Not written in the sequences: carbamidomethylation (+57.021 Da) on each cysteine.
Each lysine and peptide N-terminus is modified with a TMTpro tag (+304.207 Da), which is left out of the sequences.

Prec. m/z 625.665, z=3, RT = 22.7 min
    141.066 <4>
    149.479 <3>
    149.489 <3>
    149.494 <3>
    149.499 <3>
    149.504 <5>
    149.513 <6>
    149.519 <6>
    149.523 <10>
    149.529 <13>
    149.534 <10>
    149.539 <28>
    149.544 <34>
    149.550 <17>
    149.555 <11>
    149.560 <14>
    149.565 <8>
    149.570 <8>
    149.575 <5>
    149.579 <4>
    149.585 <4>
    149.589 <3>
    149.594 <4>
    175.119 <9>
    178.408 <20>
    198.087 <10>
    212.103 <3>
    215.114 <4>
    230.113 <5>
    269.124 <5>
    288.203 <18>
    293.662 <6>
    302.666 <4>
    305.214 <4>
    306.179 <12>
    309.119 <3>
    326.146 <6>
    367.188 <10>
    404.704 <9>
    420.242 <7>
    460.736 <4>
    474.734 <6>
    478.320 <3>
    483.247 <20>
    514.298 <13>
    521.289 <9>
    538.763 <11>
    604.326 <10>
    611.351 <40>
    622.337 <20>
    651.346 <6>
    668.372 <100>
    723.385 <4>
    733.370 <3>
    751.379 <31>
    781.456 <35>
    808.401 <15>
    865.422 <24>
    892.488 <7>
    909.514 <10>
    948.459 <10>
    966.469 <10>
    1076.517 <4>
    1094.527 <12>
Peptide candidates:
1. DTTEGGTQIGPPEIR, 0.99
Elemental formula: C73[13C]7H132N20[15N]2O29 | Share of listed intensity explained: 56% | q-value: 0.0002 | From protein: Protein AHNAK2 (AHNAK2, Q8IVF2) | Organism: Homo sapiens | Residues the ladder does not order: P12-E13
Fragment annotation: y1 175.119, internal-TQ-H2O 212.103, internal-TQ 230.113, y2 288.203, cleaved tag 305.214, y5(2+) 306.179, b1 420.242, y4 514.298, b2 521.289, b3-H2O 604.326, y5 611.351, b3 622.337, y6-NH3 651.346, y6 668.372, a4 723.385, b4-H2O 733.370, b4 751.379, y7 781.456, b5 808.401, b6 865.422, y8-NH3 892.488, y8 909.514, b7-H2O 948.459, b7 966.469, b8-H2O 1076.517, b8 1094.527

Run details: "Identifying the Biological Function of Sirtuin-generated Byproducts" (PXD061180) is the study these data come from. The sample originates from Homo sapiens. Sample conditions: strain: HCT116; material: cell lysate; extract: soluble fraction after 48-58 °C heat gradient; multiplexed treatments: water control, O-acetyl-ADP-ribose, ADP-ribose, nicotinamide, NAD, AMP (1 mM each). Cleaved with trypsin. Mass spectrometer: Orbitrap Fusion Lumos. Fragmentation method: HCD.